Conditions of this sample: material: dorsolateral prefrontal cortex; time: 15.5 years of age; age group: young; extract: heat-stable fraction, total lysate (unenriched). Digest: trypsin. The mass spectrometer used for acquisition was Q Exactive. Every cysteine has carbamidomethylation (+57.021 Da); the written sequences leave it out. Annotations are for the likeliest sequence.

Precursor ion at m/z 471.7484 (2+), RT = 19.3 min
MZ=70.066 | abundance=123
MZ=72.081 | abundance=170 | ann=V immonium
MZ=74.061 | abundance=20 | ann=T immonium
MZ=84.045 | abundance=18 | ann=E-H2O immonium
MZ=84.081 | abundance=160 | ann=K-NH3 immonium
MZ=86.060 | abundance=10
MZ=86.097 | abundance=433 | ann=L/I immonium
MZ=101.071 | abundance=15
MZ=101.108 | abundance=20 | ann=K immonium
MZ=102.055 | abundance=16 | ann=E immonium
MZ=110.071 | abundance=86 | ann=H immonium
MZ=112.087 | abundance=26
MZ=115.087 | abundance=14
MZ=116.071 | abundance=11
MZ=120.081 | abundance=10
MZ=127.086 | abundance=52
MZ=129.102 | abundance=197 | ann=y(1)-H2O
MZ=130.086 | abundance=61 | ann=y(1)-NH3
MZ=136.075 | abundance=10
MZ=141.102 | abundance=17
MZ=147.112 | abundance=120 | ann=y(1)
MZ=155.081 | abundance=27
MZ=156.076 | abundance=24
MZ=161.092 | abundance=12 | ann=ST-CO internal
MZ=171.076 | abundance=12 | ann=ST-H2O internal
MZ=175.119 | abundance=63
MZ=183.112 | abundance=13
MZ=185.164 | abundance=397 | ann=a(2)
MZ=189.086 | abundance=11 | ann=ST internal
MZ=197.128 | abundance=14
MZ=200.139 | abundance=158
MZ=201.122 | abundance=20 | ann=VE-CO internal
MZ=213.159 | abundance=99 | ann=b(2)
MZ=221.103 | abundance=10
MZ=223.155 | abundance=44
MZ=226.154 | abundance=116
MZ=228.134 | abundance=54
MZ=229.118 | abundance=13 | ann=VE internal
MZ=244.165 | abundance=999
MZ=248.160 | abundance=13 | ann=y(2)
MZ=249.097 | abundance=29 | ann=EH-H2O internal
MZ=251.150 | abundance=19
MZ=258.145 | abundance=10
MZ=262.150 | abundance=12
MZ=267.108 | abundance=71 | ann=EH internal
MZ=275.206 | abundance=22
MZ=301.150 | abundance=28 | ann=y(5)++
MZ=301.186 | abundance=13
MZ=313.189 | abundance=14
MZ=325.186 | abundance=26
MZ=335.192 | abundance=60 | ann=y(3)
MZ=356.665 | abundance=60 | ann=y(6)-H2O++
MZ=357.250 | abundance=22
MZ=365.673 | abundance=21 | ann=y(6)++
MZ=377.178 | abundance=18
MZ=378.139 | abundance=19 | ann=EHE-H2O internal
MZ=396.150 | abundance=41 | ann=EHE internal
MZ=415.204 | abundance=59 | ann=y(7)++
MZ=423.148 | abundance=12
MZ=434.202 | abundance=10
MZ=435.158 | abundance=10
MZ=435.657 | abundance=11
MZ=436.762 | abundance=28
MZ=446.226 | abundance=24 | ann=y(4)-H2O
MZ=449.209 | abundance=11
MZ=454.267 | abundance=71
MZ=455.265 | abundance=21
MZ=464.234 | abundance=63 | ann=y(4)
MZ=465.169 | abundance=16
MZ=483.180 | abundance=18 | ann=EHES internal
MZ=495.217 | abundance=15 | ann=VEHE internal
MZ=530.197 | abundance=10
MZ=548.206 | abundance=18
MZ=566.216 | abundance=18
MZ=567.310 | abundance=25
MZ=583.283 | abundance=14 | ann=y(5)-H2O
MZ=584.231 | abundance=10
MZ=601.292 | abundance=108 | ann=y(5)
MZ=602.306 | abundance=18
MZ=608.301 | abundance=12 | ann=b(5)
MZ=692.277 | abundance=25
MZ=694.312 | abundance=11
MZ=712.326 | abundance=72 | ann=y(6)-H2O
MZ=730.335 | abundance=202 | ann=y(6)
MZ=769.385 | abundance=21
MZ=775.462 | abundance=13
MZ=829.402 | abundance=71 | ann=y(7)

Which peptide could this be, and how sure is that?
{"LVEHESTK": 0.99}